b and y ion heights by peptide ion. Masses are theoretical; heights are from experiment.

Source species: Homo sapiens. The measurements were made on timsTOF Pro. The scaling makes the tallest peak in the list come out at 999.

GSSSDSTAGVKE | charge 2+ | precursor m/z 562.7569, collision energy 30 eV
276.155  616 (y2) / 503.282  999 (y5) / 691.362  464 (y7) / 806.389  80 (y8) / 893.421  892 (y9) / 980.453  865 (y10)

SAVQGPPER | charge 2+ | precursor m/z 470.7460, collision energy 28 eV
258.145  27 (b3) / 304.162  38 (y2) / 386.203  10 (b4) / 401.214  127 (y3) / 443.225  38 (b5) / 498.267  437 (y4)
540.278  11 (b6) / 555.289  999 (y5) / 637.330  9 (b7) / 683.347  782 (y6) / 766.373  13 (b8) / 782.416  251 (y7)
853.453  19 (y8)

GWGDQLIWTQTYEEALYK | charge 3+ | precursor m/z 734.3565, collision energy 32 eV
310.176  87 (y2) / 416.156  396 (b4) / 544.215  999 (b5) / 572.780  71 (y9++) / 623.340  206 (y5) / 657.299  254 (b6)
752.383  896 (y6) / 770.383  674 (b7) / 915.446  658 (y7) / 979.481  642 (y16++) / 1016.494  579 (y8) / 1144.552  523 (y9)
1185.569  365 (b10) / 1245.600  571 (y10)

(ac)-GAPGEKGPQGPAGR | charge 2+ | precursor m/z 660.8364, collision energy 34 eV
325.151  616 (b4) / 639.310  915 (b7) / 682.363  443 (y7) / 864.421  155 (b9) / 996.522  999 (y10) / 1053.544  275 (y11)
1150.596  413 (y12)

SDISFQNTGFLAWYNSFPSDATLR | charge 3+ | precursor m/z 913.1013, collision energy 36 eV
403.182  210 (b4) / 453.738  255 (y8++) / 550.251  796 (b5) / 554.275  743 (y10++) / 662.347  706 (y6) / 678.309  683 (b6)
759.400  804 (y7) / 906.468  360 (y8) / 922.952  736 (y16++) / 950.421  623 (b9) / 973.476  999 (y17++) / 993.500  315 (y9)
1030.497  683 (y18++) / 1094.526  248 (y19++) / 1097.490  436 (b10) / 1107.543  368 (y10) / 1168.061  668 (y20++) / 1211.577  481 (y21++)
1270.606  353 (y11)